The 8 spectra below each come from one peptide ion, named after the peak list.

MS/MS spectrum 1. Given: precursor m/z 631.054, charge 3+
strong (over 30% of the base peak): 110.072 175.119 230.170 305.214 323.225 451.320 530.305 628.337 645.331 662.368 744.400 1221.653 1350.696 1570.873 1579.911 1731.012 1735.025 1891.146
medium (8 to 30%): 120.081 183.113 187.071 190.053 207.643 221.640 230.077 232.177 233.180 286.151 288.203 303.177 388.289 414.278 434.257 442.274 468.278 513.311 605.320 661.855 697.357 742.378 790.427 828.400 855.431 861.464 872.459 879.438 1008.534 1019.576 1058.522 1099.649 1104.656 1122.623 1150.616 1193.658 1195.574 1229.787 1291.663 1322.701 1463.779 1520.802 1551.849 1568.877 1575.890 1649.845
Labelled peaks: 120.081 (imm. F), 305.214 (whole tag), 434.257 (b1), 451.320 (y1), 662.368 (b3), 790.427 (b4), 861.464 (b5), 1008.534 (b6), 1229.787 (y5), 1891.146 (p)
Matches:
* (+304.21)-ELDQAFK(+304.21)K(+304.21), 90%
Modified residues: a TMTpro tag on the N-terminus, a TMTpro tag on K7 and a TMTpro tag on K8 | Source protein: UDP-N-acetylhexosamine pyrophosphorylase (UAP1, A0A9F2W9V1) | Protein positions: 48-55

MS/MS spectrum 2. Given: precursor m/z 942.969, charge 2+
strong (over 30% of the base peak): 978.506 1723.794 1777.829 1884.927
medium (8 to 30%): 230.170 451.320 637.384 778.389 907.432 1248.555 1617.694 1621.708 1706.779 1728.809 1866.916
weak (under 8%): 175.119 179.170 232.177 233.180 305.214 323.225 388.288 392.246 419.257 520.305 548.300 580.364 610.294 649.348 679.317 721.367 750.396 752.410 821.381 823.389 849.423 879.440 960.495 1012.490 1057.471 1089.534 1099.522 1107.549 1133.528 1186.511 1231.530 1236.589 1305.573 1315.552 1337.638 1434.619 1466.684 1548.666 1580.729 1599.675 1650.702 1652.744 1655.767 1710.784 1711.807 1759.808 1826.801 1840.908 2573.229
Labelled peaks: 305.214 (whole tag), 419.257 (b1), 451.320 (y1), 520.305 (a2), 548.300 (b2), 580.364 (y2), 637.384 (y3), 649.348 (b3), 750.396 (a4), 752.410 (y4), 778.389 (b4), 879.440 (a5), 907.432 (b5), 960.495 (y6-H2O), 978.506 (y6), 1089.534 (y7-H2O), 1107.549 (y7), 1133.528 (b7), 1231.530 (b8-NH3), 1236.589 (y8), 1248.555 (b8), 1305.573 (b9), 1337.638 (y9), 1434.619 (b10), 1466.684 (y10), 1884.927 (p)
Matches:
* (+304.21)-NETEEPEDGEK(+304.21), 99%
Modified residues: a TMTpro tag on the N-terminus and a TMTpro tag on K11 | Source protein: Repressor of yield of DENV protein (CUNH19orf66, A0A9F2N902) | Protein positions: 55-65

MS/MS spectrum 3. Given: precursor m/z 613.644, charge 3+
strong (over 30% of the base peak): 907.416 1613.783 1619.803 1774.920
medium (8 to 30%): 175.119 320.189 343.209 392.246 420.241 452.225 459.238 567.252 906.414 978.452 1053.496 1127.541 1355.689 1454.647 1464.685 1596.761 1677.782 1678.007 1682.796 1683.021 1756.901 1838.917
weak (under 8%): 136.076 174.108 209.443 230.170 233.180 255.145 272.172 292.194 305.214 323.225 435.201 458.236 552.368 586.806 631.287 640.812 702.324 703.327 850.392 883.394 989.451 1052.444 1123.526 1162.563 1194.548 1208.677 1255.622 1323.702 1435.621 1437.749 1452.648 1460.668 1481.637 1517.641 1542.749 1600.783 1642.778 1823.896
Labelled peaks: 136.076 (imm. Y), 175.119 (y1), 305.214 (whole tag), 392.246 (a1), 420.241 (b1), 435.201 (y3-NH3), 452.225 (y3), 567.252 (y4), 1208.677 (b6-CH4SO), 1255.622 (y8-NH3), 1323.702 (b7-CH4SO), 1355.689 (y9-CH4SO), 1437.749 (b8-CH4SO), 1838.917 (p)
Matches:
* (+304.21)-DM(+15.99)TGK(+304.21)DDNYR, 90%
Modified residues: a TMTpro tag on the N-terminus, oxidation on M2 and a TMTpro tag on K5 | Source protein: Coatomer subunit gamma (COPG1, A0A9F5N478) | Protein positions: 112-121

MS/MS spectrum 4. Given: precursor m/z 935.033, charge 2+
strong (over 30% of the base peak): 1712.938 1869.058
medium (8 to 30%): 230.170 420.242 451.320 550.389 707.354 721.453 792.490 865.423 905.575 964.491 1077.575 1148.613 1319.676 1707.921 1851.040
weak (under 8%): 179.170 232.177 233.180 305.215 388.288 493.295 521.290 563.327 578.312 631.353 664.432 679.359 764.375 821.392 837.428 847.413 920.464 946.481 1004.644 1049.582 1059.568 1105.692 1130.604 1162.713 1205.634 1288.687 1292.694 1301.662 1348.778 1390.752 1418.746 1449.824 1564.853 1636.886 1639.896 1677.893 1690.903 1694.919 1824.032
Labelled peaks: 305.215 (whole tag), 420.242 (b1), 451.320 (y1), 493.295 (a2), 521.290 (b2), 550.389 (y2), 578.312 (b3), 664.432 (y3), 679.359 (a4), 707.354 (b4), 721.453 (y4), 764.375 (b5), 792.490 (y5), 837.428 (a6), 847.413 (b6-H2O), 865.423 (b6), 905.575 (y6), 946.481 (b7-H2O), 964.491 (b7), 1004.644 (y7), 1049.582 (a8), 1059.568 (b8-H2O), 1077.575 (b8), 1105.692 (y8), 1130.604 (b9-H2O), 1148.613 (b9), 1162.713 (y9), 1205.634 (b10), 1301.662 (b11-H2O), 1319.676 (b11), 1348.778 (y11), 1390.752 (a12), 1418.746 (b12), 1449.824 (y12), 1869.058 (p)
Matches:
* (+304.21)-DTGEGTVIAGNVK(+304.21), 99%
Modified residues: a TMTpro tag on the N-terminus and a TMTpro tag on K13 | Source protein: Thy-1 membrane glycoprotein (THY1, A0A9F2WJ13) | Protein positions: 58-70

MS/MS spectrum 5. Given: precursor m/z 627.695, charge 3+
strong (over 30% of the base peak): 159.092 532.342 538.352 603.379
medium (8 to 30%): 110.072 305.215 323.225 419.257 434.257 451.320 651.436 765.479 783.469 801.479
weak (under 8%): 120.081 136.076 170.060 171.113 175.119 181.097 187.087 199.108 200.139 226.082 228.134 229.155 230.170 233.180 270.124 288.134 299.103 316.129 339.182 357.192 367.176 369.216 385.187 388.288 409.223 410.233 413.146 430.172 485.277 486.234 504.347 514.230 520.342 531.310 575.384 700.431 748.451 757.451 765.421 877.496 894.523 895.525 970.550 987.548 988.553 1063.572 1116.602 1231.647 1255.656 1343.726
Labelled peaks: 159.092 (imm. W), 171.113 (int. PT-CO), 181.097 (int. PT-H2O), 199.108 (int. PT), 200.139 (int. NL-CO), 228.134 (int. NL), 270.124 (int. TW-H2O), 288.134 (int. TW), 305.215 (whole tag), 316.129 (int. WE), 367.176 (int. PTW-H2O), 385.187 (int. PTW), 419.257 (b1), 430.172 (int. WEN), 451.320 (y1), 504.347 (a2), 514.230 (int. PTWE), 520.342 (y2-H2O), 532.342 (b2), 538.352 (y2), 575.384 (a3), 603.379 (b3), 651.436 (y3), 700.431 (b4), 748.451 (y4-NH3), 765.479 (y4), 783.469 (b5-H2O), 801.479 (b5), 877.496 (y5-NH3), 894.523 (y5), 1063.572 (y6-NH3), 1116.602 (b7), 1343.726 (b9)
Matches:
* (+304.21)-NLAPTWENLSK(+304.21), 99%
Modified residues: a TMTpro tag on the N-terminus and a TMTpro tag on K11 | Source protein: Thioredoxin domain-containing protein 5 (TXNDC5, A0A9F2NA18) | Protein positions: 339-349

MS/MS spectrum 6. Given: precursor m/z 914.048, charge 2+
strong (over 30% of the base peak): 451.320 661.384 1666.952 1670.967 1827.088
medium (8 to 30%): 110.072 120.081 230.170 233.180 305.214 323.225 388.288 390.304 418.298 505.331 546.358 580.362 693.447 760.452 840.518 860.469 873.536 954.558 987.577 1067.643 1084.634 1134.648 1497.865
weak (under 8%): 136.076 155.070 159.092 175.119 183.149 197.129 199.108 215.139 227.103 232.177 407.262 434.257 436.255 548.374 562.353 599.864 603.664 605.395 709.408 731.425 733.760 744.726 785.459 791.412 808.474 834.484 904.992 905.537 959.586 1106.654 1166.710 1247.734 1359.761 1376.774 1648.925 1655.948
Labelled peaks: 120.081 (imm. F), 305.214 (whole tag), 390.304 (a1), 418.298 (b1), 451.320 (y1), 546.358 (b2), 562.353 (y2-H2O), 580.362 (y2), 661.384 (b3), 693.447 (y3), 760.452 (b4), 840.518 (y4), 873.536 (b5), 905.537 (p-NH3^2+), 954.558 (y5), 959.586 (a6), 987.577 (b6), 1067.643 (y6), 1106.654 (a7), 1134.648 (b7), 1166.710 (y7), 1247.734 (b8), 1376.774 (b9), 1827.088 (p)
Matches:
* (+304.21)-LQDVLNFLEK(+304.21), 99%
Modified residues: a TMTpro tag on the N-terminus and a TMTpro tag on K10 | Source protein: Inositol 1,4,5-trisphosphate receptor-interacting protein (ITPRIP, A0A9F2RBW4) | Protein positions: 456-465

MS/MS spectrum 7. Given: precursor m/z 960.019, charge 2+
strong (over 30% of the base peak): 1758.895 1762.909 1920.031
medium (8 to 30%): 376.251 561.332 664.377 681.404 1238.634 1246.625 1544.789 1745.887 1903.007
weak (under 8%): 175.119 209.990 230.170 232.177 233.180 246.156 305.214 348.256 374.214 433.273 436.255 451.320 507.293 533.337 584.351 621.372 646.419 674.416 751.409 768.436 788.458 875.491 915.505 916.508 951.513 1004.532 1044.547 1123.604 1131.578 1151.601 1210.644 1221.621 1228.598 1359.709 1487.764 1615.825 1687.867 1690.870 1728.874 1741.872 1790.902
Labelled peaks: 175.119 (y1), 246.156 (y2), 305.214 (whole tag), 348.256 (a1), 374.214 (y3), 376.251 (b1), 433.273 (b2), 436.255 (int. PPLQ), 507.293 (int. PPLQA), 533.337 (a3), 561.332 (b3), 584.351 (y5), 646.419 (a4), 664.377 (y6-NH3), 674.416 (b4), 681.404 (y6), 751.409 (y7-NH3), 768.436 (y7), 788.458 (b5), 875.491 (b6), 915.505 (y8), 951.513 (p-NH3^2+), 1004.532 (b7), 1044.547 (y9), 1123.604 (a8), 1131.578 (y10), 1151.601 (b8), 1210.644 (a9), 1228.598 (y11-NH3), 1238.634 (b9)
Matches:
* (+304.21)-AGQLNSEFSPPLQAR, 99%
Modified residues: a TMTpro tag on the N-terminus | Source protein: A-kinase anchor protein 1, mitochondrial (AKAP1, A0A9F2QA03) | Protein positions: 61-75

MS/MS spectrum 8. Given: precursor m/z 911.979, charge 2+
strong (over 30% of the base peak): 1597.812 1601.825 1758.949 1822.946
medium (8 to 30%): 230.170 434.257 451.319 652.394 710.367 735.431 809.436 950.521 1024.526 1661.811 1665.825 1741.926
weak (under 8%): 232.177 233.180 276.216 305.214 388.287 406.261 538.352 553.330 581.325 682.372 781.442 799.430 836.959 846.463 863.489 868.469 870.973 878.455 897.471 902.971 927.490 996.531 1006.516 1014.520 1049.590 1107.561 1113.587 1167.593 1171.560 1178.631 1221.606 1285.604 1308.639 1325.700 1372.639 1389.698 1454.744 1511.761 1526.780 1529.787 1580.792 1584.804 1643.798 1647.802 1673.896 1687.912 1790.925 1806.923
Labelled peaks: 305.214 (whole tag), 406.261 (a1), 434.257 (b1), 451.319 (y1), 538.352 (y2), 553.330 (a2), 581.325 (b2), 652.394 (y3), 682.372 (a3), 710.367 (b3), 735.431 (y4-CH4SO), 781.442 (a4), 799.430 (y4), 809.436 (b4), 863.489 (y5-CH4SO), 878.455 (b5-H2O), 902.971 (p-H2O^2+), 927.490 (y5), 950.521 (y6-CH4SO), 996.531 (a6), 1006.516 (b6-H2O), 1014.520 (y6), 1024.526 (b6), 1049.590 (y7-CH4SO), 1107.561 (b7-CH4SO), 1113.587 (y7), 1171.560 (b7), 1178.631 (y8-CH4SO), 1221.606 (b8-CH4SO), 1285.604 (b8), 1308.639 (b9-CH4SO), 1325.700 (y9-CH4SO), 1372.639 (b9), 1389.698 (y9), 1822.946 (p)
Matches:
* (+304.21)-EFEVSQM(+15.99)NSK(+304.21), 99%
Modified residues: a TMTpro tag on the N-terminus, oxidation on M7 and a TMTpro tag on K10 | Source protein: Myosin heavy chain, cardiac muscle isoform isoform X3 (LOC103050634, A0A9F2QWV4) | Protein positions: 1174-1183

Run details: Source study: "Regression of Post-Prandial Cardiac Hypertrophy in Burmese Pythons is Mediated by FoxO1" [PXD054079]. Material from Python bivittatus was analysed. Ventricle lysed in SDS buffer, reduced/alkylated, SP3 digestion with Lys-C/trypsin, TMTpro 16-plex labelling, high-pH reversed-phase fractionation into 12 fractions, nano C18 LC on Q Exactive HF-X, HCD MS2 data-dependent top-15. Proteins were subjected to digestion with trypsin. What were the spectra measured on? Q Exactive HF-X. Where isotope peaks gave a fragment's charge, it was converted to its singly charged m/z.